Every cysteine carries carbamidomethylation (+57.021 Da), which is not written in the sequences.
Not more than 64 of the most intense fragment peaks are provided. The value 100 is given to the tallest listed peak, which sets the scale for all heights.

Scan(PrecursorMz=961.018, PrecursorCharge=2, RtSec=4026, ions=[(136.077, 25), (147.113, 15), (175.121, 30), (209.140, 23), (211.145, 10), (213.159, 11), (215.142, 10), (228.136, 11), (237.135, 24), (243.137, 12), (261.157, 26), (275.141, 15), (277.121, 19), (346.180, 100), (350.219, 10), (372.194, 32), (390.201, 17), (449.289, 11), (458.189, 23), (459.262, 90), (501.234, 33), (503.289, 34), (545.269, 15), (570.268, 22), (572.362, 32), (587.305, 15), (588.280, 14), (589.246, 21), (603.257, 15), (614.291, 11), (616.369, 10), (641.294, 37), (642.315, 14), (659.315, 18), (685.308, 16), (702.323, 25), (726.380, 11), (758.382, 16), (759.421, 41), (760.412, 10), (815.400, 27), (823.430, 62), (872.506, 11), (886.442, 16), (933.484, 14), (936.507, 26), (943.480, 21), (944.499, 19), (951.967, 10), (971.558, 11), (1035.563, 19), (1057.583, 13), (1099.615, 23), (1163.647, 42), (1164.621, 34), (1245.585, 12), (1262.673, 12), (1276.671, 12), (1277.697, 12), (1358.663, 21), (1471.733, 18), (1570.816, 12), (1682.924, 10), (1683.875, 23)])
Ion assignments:
m/z 823.430: y7
m/z 1163.647: y11
m/z 641.294: b6-H2O
m/z 501.234: b4
m/z 372.194: b3
m/z 175.121: y1
m/z 815.400: b8
m/z 936.507: y8
m/z 570.268: b5-H2O
m/z 659.315: b6
m/z 886.442: b9
m/z 758.382: b7
m/z 588.280: b5
m/z 726.380: y6
m/z 228.136: int AVG
Candidate peptides:
1. (-17.03)-QLFESAVGAVLPGPM(+15.99)LHR (prob. 0.90)
PTMs: cyclisation to pyroglutamate on the N-terminus and oxidation on M15
Formula: C87H137N23O24S
Backbone bonds with an ion: 11 of 17
Protein match: Glycerate kinase (GLYCTK, Q8IVS8)
Taxon: Homo sapiens

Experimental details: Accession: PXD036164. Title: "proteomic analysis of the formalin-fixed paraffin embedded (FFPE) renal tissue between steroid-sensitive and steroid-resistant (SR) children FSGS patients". Origin (species): Homo sapiens. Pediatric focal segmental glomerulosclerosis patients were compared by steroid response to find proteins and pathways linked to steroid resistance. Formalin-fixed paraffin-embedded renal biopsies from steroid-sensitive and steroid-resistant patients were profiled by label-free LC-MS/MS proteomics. Conditions of this sample: material: kidney biopsy, formalin-fixed paraffin-embedded; clinical group: focal segmental glomerulosclerosis (children). The digest was prepared with trypsin. Tandem mass spectra were obtained on Q Exactive HF by means of HCD fragmentation.